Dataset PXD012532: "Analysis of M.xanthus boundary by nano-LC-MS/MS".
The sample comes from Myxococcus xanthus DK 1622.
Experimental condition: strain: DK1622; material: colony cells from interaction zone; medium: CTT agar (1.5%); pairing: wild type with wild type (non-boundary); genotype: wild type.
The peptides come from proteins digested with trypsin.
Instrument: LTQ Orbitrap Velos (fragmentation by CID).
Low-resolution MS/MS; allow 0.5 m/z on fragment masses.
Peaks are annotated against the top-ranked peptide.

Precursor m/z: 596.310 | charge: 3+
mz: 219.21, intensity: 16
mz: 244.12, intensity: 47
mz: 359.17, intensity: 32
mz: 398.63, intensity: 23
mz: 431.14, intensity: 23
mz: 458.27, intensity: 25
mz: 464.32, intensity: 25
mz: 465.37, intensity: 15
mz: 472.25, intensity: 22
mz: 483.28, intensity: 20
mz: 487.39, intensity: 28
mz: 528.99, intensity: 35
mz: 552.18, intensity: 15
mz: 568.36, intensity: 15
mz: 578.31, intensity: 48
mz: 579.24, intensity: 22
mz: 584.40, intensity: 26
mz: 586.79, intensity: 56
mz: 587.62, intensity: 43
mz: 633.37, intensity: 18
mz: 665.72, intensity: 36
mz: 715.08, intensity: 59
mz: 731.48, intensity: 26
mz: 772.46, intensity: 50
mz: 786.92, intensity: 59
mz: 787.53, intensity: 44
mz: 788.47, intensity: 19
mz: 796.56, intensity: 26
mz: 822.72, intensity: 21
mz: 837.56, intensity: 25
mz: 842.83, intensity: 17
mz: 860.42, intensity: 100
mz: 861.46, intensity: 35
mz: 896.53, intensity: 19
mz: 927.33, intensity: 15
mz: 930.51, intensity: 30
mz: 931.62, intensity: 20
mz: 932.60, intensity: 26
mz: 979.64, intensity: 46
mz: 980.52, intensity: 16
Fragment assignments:
mz,ion
244.12,y(2) +PK
359.17,y(3) +D
458.27,y(4) +V
731.48,y(6) +C[+57.0215]L
860.42,y(7) +E
431.14,y(7)^2
786.92,y(13)^2
837.56,y(14)^2 +T
472.25,b(4)
796.56,b(7) +PQV
398.63,b(7)^2
464.32,b(8)^2 +M
528.99,b(9)^2 +E
665.72,b(11)^2 +C[+57.0215]L
715.08,b(12)^2 +V
772.46,b(13)^2 +D
487.39,y(8)-H2O^2
861.46,y(7) isotope
Possible sequences:
  LTTRPQVMEC[+57.0215]LVDPK, probability 0.99
Formula: C76H131N21O24S2
Calculated monoisotopic mass: 1785.9117 Da
Share of listed intensity explained: 54%
Bond coverage: 9 of 14
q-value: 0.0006
Precursor neutral mass: 1785.908 Da
Residues whose order the peaks leave open: T3-R4, P5-V7, C10-L11, P14-K15